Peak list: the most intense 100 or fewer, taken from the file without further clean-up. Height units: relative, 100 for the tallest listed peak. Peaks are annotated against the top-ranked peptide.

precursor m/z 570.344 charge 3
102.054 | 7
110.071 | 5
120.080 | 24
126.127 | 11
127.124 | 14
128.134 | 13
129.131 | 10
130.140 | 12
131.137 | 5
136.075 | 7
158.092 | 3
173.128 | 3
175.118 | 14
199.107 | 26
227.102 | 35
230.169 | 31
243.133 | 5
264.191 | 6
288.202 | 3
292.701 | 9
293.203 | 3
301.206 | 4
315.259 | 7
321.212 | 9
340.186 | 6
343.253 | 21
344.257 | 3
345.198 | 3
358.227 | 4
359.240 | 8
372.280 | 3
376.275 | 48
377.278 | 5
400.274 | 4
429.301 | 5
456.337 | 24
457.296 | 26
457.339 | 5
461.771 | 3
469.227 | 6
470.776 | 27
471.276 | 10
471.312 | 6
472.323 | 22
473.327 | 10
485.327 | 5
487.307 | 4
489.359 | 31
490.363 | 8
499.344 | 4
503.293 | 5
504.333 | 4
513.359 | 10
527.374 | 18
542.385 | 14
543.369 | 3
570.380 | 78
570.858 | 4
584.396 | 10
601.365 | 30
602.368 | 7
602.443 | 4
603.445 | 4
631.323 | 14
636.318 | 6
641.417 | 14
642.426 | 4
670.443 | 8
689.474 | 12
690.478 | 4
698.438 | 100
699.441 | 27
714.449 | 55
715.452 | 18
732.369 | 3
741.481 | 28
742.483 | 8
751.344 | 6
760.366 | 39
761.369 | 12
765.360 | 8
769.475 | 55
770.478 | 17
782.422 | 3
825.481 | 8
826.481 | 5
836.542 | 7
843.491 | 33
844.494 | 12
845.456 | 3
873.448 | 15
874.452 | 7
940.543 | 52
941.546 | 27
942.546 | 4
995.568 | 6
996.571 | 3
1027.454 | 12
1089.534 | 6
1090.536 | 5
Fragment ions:
* 175.118 = y1
* 288.202 = y2
* 359.240 = y3
* 472.323 = y4
* 601.365 = y5
* 714.449 = y6
* 843.491 = y7
* 940.543 = y8
* 470.776 = y8 2+
* 343.253 = b1
* 456.337 = b2
* 527.374 = b3
* 584.396 = b4
* 641.417 = b5
* 698.438 = b6
* 769.475 = b7
* 995.568 = b9
* 158.092 = y1-NH3
* 825.481 = y7-H2O
* 461.771 = y8-H2O 2+
* 315.259 = a1
* 670.443 = a6
* 741.481 = a7
* 199.107 = internal PE-CO
* 227.102 = internal PE
* 243.133 = internal EI
* 340.186 = internal PEI
* 469.227 = internal PEIE
* 102.054 = imm E
* 230.169 = intact tag
* 126.127 = tag reporter
* 127.124 = tag reporter
* 128.134 = tag reporter
* 129.131 = tag reporter
* 130.140 = tag reporter
* 131.137 = tag reporter
* 344.257 = b1 isotope
* 457.339 = b2 isotope
* 471.276 = y8 2+ isotope
* 473.327 = y4 isotope
* 602.368 = y5 isotope
* 642.426 = b5 isotope
* 699.441 = b6 isotope
* 715.452 = y6 isotope
* 742.483 = a7 isotope
* 770.478 = b7 isotope
* 826.481 = y7-H2O isotope
* 844.494 = y7 isotope
* 941.546 = y8 isotope
* 942.546 = y8 2nd isotope
* 996.571 = b9 isotope
Candidate peptides:
1) [+229.1629]-LIAGGGAPEIELALR 99%
Modifications: a TMT 6/10/11-plex tag on the N-terminus
Calculated monoisotopic mass: 1708.0086 Da
Intensity explained: 63%
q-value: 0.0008
Taxon: Felis catus
Measured neutral mass: 1708.010 Da
Peptide ends: one end was not made by the enzyme
Order not shown by the fragments: none

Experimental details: The sample was prepared from Felis catus. Sample conditions: material: kidney cortex. Digestion was done with trypsin. Instrument used: Orbitrap Fusion Lumos.